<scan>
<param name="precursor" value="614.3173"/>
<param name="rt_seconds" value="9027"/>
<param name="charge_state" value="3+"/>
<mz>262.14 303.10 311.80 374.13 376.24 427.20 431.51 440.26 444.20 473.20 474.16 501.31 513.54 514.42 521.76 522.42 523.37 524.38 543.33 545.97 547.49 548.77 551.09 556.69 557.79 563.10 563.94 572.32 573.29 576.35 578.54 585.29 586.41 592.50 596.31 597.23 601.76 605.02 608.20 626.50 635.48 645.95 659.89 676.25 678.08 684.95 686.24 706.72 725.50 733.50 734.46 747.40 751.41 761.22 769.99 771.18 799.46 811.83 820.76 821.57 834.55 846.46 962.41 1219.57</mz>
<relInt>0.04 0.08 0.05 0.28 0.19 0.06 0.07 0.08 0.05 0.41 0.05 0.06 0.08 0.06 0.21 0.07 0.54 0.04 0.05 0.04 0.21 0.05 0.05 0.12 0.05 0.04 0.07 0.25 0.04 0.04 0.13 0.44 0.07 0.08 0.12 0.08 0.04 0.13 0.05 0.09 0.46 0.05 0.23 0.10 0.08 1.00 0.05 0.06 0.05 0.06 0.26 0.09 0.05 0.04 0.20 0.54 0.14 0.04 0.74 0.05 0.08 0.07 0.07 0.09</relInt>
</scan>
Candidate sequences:
1) (+42.01)-MEAVVNLYQEVM(+15.99)K(+229.16) | high, 99%
Modified residues: acetylation on the N-terminus, oxidation on M12 and a TMT 6/10/11-plex tag on K13 | Molecular formula: C78[13C]4H134N17[15N]O25S2 | Intensity explained: 56% | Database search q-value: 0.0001 | Measured neutral mass: 1839.930 Da | Order not shown by the fragments: none
Peaks accounted for: 376.24: y1 +K(+229.16), 523.37: y2 +M(+15.99), 262.14: y2++, 311.80: y3++ +V, 751.41: y4 +E, 440.26: y5++ +Q, 521.76: y6++ +Y, 578.54: y7++ +L, 635.48: y8++ +N, 684.95: y9++ +V, 734.46: y10++ +V, 769.99: y11++ +A, 834.55: y12++ +E, 303.10: b2 +(+42.01)-ME, 374.13: b3 +A, 473.20: b4 +V, 572.32: b5 +V, 686.24: b6 +N, 799.46: b7 +L, 962.41: b8 +Y, 545.97: b9++ +Q, 1219.57: b10 +E, 659.89: b11++ +V, 626.50: y8-H2O++, 474.16: b4 M+1, 524.38: y2 M+1, 573.29: b5 M+1

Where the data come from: Sampled organism(s): Homo sapiens. Conditions of this sample: fraction: 5. Peptides were produced with trypsin as the protease. Fragmentation was carried out by CID, with Orbitrap Fusion Lumos as the instrument. Low-resolution MS/MS; allow 0.5 m/z on fragment masses.